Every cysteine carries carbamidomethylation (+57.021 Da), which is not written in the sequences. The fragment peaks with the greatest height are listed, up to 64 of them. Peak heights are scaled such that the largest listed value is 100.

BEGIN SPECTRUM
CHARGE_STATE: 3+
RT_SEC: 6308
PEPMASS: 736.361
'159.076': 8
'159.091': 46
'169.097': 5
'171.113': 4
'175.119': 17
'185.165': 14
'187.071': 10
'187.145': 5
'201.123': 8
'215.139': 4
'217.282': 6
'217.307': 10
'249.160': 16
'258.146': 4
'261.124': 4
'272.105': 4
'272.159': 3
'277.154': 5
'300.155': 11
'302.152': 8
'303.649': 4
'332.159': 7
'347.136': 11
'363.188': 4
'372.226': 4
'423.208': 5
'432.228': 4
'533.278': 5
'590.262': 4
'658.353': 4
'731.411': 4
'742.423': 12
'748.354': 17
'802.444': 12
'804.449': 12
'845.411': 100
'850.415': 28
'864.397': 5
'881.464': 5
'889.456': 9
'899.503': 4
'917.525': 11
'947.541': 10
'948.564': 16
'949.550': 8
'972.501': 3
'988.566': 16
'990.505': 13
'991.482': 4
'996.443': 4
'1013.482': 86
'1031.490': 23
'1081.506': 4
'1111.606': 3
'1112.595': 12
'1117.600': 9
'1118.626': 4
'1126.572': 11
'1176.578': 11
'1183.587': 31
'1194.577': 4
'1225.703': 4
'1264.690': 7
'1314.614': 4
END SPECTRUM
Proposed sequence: DFRPLLM(ox)TWWPSQETQR
Estimated confidence: 99%
Modified residues: oxidation on M7 | Elemental formula: C100H147N27O28S | Matched intensity: 46% | Bonds covered: 7 of 16 | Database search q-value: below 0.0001 | Protein match: Glucosyltransferase-I (gtfB, P08987) | Organism: Streptococcus mutans
Assignments:
m/z 845.411: y7
m/z 1013.482: y8-18
m/z 159.091: imm(W)
m/z 1031.490: y8
m/z 748.354: y6
m/z 175.119: y1
m/z 990.505: b8
m/z 742.423: b6
m/z 1176.578: b9
m/z 889.456: b7
m/z 423.208: y7^2+
m/z 261.124: LM(ox) internal
m/z 972.501: b8-18

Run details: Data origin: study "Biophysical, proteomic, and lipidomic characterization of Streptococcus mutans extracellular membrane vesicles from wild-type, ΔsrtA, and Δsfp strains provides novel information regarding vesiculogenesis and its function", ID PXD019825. The sample material stems from Streptococcus mutans serotype C. Sample conditions: material: cytoplasmic membrane; medium: Terleckyj defined medium; genotype: srtA deletion. Protein digestion was performed with trypsin. Spectra from Q Exactive HF.